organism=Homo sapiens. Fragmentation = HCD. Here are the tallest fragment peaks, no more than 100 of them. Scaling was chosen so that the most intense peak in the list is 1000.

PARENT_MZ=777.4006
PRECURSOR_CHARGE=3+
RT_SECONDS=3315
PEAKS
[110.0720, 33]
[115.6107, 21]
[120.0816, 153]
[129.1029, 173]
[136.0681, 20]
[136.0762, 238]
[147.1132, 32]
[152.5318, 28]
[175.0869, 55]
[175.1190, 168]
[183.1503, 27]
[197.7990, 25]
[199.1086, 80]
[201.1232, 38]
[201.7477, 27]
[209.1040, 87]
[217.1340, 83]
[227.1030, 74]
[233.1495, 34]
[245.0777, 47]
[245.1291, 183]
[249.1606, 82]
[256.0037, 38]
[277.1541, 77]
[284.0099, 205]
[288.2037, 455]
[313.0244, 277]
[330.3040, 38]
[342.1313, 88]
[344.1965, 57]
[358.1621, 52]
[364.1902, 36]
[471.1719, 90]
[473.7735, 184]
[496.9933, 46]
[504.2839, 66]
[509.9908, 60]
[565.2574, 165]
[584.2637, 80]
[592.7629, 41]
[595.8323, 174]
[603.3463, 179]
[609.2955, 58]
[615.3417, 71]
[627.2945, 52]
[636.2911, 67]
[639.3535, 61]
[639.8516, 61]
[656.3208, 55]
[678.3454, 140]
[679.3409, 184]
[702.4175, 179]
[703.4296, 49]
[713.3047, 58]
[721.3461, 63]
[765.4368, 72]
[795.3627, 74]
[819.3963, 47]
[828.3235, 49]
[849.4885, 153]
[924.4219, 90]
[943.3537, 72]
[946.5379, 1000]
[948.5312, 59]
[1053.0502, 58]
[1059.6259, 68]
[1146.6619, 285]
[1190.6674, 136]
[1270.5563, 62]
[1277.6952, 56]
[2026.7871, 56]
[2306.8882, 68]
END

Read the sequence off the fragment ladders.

Precursor neutral mass is 2329.180 Da (m/z 777.4006, charge state 3+).

The y series goes from the C-terminus, and its starting value is water plus a proton (19.018):
y1 175.1190: +156.1012 = R
y2 288.2037: +113.0847 = L/I
y4 504.2839: +216.0802 = a gap (could be D + T, or E + S, in either order)
y5 603.3463: +99.0624 = V
y6 702.4175: +99.0712 = V
y7 849.4885: +147.0710 = F
y8 946.5379: +97.0494 = P
y9 1059.6259: +113.0880 = L/I
y10 1146.6619: +87.0360 = S
From the final y ion to the full peptide (MH+): 1183.53 = a gap that this step does not resolve

The b ladder begins at 1.007 (a proton) and is read from the N-terminus:
b2 227.1030: +226.0957 = a gap (could be E + P, in either order)
b3 342.1313: +115.0283 = D
b4 471.1719: +129.0406 = E
b5 584.2637: +113.0918 = L/I
b6 713.3047: +129.0410 = E
b7 828.3235: +115.0188 = D
b8 943.3537: +115.0302 = D

Across the two ladders, b 943.3537 to the complement of y 1146.6619: 241.18 = a gap (could be K + L/I, in either order)

These steps get as far as (226.0957 Da)DELEDD(241.18 Da)SLPFVV(216.0802 Da)LR, leaving the gaps open. Mass does not tell L from I, so L stands for either.

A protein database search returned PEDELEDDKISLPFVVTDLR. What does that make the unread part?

226.0957: PE, 226.095 by calculation
241.18: KI, 241.179 by calculation
216.0802: TD, 216.075 by calculation
Calculated mass 2329.169 Da; observed 2329.180 Da.

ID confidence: near certain, 99%
Peak identities:
y1: 175.12
y2: 288.20
y4: 504.28
y5: 603.35
y6: 702.42
y7: 849.49
y8: 946.54
y8^2+: 473.77
y9: 1059.63
y10: 1146.66
b2: 227.10
b3: 342.13
b4: 471.17
b5: 584.26
b6: 713.30
b7: 828.32
b8: 943.35
b10^2+: 592.76
b11^2+: 636.29
a2: 199.11
IS internal: 201.12
PF-28 internal: 217.13
ED internal: 245.08
PF internal: 245.13
PFV internal: 344.20
DEL internal: 358.16
imm. F: 120.08